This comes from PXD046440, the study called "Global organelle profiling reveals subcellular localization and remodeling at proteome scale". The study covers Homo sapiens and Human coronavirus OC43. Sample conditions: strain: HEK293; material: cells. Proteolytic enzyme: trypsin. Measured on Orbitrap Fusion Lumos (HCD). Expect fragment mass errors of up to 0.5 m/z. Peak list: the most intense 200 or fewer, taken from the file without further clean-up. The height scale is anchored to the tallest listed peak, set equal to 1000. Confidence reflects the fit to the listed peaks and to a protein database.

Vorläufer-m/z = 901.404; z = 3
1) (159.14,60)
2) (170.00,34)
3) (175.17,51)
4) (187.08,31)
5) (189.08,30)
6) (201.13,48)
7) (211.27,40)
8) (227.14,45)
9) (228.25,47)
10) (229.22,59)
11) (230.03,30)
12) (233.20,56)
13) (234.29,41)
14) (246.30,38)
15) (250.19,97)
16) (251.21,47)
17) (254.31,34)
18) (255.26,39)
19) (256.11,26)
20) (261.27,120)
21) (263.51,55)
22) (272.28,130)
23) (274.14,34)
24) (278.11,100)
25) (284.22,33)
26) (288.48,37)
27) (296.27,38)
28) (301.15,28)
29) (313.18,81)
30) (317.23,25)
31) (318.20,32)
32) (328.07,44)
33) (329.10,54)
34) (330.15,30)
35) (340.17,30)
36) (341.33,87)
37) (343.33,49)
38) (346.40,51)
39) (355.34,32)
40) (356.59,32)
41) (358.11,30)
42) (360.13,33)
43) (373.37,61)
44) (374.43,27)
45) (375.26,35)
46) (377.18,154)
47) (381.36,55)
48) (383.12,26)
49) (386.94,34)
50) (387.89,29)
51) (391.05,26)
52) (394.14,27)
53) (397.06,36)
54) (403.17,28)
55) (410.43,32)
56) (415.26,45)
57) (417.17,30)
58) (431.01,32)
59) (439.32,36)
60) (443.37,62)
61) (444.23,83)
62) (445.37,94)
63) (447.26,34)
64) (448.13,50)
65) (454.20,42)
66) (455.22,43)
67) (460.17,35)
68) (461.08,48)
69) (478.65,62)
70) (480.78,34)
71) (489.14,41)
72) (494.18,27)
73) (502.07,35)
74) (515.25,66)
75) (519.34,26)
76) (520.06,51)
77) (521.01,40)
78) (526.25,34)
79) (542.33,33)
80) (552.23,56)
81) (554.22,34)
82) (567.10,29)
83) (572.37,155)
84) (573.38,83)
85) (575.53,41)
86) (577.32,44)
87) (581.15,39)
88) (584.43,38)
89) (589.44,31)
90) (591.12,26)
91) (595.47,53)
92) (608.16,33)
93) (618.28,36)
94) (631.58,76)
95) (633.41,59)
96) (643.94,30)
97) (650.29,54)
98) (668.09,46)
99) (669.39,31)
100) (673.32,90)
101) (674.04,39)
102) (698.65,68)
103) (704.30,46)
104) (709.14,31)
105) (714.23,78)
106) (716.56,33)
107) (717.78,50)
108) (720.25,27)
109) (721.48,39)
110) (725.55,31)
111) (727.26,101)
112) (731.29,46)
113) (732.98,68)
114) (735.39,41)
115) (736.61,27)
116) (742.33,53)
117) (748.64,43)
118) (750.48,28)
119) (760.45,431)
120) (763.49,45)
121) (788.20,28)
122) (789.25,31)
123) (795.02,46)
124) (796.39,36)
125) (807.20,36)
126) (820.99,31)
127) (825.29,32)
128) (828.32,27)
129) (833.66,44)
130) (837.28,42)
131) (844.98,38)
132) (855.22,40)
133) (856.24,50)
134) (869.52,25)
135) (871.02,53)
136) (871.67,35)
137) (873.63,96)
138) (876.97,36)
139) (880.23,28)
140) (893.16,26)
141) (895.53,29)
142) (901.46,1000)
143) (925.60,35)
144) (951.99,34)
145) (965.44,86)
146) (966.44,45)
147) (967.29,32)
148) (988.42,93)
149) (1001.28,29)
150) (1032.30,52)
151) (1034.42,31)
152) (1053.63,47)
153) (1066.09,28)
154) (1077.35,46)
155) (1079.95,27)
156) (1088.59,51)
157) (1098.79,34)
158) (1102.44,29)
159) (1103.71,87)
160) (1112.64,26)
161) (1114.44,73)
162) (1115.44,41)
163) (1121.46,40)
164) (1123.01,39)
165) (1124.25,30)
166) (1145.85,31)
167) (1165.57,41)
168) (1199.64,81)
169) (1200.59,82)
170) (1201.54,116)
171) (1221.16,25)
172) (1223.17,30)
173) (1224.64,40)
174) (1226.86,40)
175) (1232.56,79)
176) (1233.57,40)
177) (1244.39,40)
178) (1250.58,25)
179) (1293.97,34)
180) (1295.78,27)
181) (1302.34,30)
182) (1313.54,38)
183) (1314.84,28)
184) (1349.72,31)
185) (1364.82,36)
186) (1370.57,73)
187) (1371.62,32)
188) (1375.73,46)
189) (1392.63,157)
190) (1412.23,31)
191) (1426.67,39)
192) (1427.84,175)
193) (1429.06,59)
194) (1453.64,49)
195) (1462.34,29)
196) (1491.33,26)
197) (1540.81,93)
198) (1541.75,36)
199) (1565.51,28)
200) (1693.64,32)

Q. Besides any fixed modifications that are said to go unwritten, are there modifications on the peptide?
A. Yes, modified as follows: carbamidomethylation on C12.

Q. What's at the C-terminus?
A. It is arginine (R).

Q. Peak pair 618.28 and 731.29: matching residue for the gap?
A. The difference is 113.01, which corresponds to leucine or isoleucine (L/I), residue mass 113.08.

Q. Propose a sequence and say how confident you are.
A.
1) NYVAGLIDYDWC(+57.02)EDDLSTGAATPR | 99%

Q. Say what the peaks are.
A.
159.14 → imm(W)
175.17 → y1
250.19 → a2
272.28 → y2
278.11 → b2
373.37 → y3
377.18 → b3
444.23 → y4
448.13 → b4
515.25 → y5
572.37 → y6
618.28 → b6
673.32 → y7
727.26 → b12-H2O 2+ or b12-NH3 2+
731.29 → b7
760.45 → y8
873.63 → y9
988.42 → y10
1066.09 → b18 2+
1103.71 → y11
1165.57 → b21 2+
1232.56 → y12
1233.57 → y12 iso1
1392.63 → y13
1693.64 → y15